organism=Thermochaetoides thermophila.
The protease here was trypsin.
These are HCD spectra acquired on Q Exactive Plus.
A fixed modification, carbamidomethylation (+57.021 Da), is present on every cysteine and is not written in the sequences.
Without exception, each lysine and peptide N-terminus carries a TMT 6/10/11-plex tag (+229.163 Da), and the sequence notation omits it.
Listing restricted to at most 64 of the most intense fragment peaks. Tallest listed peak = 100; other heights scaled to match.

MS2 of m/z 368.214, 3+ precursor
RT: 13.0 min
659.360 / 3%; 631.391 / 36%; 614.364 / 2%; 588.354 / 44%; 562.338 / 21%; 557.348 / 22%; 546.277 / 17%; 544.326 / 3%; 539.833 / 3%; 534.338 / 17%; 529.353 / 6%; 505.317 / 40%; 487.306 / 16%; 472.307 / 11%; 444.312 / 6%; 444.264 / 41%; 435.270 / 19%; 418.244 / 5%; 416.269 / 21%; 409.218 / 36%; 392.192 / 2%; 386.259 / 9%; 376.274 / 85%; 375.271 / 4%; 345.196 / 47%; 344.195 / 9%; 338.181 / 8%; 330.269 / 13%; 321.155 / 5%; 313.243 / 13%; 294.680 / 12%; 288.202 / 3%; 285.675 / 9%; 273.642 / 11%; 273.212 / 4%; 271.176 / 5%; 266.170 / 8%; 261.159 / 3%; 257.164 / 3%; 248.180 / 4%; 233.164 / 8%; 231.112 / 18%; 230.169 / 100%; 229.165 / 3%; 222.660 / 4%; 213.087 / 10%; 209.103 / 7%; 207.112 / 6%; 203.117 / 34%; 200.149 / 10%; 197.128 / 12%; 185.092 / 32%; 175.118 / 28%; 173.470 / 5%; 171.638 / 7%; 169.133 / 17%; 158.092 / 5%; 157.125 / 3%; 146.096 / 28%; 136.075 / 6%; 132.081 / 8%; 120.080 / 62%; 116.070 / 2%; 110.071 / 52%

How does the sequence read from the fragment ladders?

Since the precursor at m/z 368.214 has charge 3+, its neutral mass is 1101.620 Da.

The y ions, taken from the C-terminus, build up from water plus a proton (19.018):
y1 175.118: +156.100 = R
y2 338.181: +163.063 = Y
y3 409.218: +71.037 = A
y4 546.277: +137.059 = H
y5 659.360: +113.083 = L/I
Taking the last y ion from MH+ leaves 443.27 = a gap that fits D + V, after taking off the terminal +229.16 (order open)

b series read N-terminus first; origin at a proton (1.007):
b1 345.196: +344.189 = D with the terminal +229.16
b2 444.264: +99.068 = V
b3 557.348: +113.084 = L/I

Match: DVLHAYR, calculated mass 1101.613 Da. The mass differences alone cannot distinguish L from I.

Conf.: probable, 90%
Interpreted peaks: y1 +R = 175.118, y2 +Y = 338.181, y3 +A = 409.218, y4 +H = 546.277, y4²⁺ = 273.642, y5 +L = 659.360, b1 +D = 345.196, b2 +V = 444.264, b3 +L = 557.348, y1-NH3 = 158.092, y2-NH3 = 321.155, y3-NH3 = 392.192, a2 = 416.269, a3 = 529.353, H immonium = 110.071, Y immonium = 136.075, intact tag = 230.169